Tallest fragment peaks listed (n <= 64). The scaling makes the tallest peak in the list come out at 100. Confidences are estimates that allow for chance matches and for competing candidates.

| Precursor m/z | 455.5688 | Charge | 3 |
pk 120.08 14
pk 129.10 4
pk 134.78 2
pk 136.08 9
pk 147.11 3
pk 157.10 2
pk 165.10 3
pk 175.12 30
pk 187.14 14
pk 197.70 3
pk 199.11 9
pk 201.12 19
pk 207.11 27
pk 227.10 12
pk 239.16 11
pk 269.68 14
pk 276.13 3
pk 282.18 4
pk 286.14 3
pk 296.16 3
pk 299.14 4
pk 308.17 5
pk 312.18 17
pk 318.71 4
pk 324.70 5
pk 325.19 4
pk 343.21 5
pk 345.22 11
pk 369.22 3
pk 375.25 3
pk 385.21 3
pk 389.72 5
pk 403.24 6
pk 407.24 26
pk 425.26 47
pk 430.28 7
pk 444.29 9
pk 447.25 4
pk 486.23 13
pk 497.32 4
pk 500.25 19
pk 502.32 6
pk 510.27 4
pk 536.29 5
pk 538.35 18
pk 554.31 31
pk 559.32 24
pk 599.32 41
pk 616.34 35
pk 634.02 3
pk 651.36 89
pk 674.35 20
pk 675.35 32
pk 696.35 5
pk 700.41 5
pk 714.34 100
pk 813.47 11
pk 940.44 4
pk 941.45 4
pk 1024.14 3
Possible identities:
  DIRDVDPELHR, firm
Formula: C57H93N19O20
Theoretical neutral mass: 1363.6844 Da
Error: +0.1 ppm
Matched intensity: 53%
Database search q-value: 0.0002
Neutral mass: 1363.685 Da
Order not fixed by the main ion series: D1-D4
Annotated peaks: b6 (714.34); y5 (651.36); y3 (425.26); b5 (599.32); y4 (554.31); y1 (175.12); b4 (500.25); a2 (201.12); y2 (312.18); RDVD internal (486.23); PE internal (227.10); PE-CO internal (199.11); y4-H2O (536.29); b8 isotope (941.45); b8 (940.44)

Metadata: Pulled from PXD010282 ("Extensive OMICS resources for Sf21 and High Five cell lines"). Species listed for the study: Spodoptera frugiperda and Trichoplusia ni. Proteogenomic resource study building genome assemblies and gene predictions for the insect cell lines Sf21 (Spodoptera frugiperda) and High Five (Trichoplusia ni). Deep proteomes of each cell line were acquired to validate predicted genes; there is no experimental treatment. Cleavage enzyme: trypsin. Multiply charged fragments may be listed at their singly charged m/z, since the data were charge-deconvoluted.